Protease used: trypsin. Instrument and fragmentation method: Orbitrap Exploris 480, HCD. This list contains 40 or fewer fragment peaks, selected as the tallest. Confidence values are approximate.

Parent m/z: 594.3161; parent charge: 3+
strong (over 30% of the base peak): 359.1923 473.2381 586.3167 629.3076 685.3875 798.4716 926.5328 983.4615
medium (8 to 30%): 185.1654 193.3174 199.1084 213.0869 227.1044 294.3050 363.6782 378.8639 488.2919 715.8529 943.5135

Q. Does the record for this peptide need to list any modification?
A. No, nothing to report.

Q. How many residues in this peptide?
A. Peptide length = 15 residues.

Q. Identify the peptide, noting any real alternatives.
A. AKWENPEQLVINPDK (90%)

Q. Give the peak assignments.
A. y3 at 359.19 | y6 at 685.39 | y5 at 586.32 | y4 at 473.24 | y7 at 798.47 | b5 at 629.31 | y8 at 926.53 | b8 at 983.46 | PE internal at 227.10 | b6++ at 363.68 | PE-CO internal at 199.11 | PD internal at 213.09

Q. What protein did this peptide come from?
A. Uncharacterized protein (RvY_03751, A0A1D1UYJ3, Ramazzottius varieornatus), residues 278 to 292.